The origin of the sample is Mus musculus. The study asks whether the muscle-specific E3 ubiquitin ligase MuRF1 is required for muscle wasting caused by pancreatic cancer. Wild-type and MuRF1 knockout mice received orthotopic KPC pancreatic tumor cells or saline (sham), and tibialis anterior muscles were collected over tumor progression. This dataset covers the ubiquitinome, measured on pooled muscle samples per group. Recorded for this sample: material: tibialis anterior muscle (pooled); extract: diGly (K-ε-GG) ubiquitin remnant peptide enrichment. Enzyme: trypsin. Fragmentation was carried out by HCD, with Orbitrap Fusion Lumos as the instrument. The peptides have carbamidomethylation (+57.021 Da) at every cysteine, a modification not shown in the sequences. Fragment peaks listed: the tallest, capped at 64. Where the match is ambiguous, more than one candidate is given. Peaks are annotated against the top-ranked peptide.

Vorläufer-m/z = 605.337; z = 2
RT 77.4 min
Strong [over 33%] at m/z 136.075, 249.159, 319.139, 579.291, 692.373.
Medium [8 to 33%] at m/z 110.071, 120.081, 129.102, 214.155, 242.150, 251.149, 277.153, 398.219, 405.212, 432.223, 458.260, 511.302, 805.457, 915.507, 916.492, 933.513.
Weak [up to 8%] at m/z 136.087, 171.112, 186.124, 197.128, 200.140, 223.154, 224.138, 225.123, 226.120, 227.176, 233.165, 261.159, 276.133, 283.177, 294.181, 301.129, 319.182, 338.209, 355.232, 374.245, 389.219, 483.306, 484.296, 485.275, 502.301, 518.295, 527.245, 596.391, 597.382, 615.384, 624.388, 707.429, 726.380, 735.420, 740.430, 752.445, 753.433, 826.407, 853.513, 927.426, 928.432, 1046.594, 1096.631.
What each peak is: 319.139 y2 +HY, 432.223 y3 +L, 579.291 y4 +F, 692.373 y5 +I, 805.457 y6 +I, 933.513 y7 +Q, 1046.594 y8 +L, 277.153 b2 +YL, 405.212 b3 +Q, 518.295 b4 +I, 301.129 y2-H2O, 916.492 y7-NH3, 249.159 a2, 214.155 int. LQ-CO, 223.154 int. LH-CO, 227.176 int. II, 233.165 int. IF-CO, 242.150 int. LQ, 251.149 int. LH, 261.159 int. IF, 355.232 int. LQI, 374.245 int. IIF, 398.219 int. FLH, 502.301 int. QIIF, 511.302 int. IFLH, 110.071 immonium H, 120.081 immonium F, 136.075 immonium Y
Likeliest peptide: YLQIIFLHY
How sure: high
PTMs: none; Matched intensity: 76%; Bond coverage: 7 of 8; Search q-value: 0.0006; Species: Mus musculus; Measured neutral mass: 1208.659 Da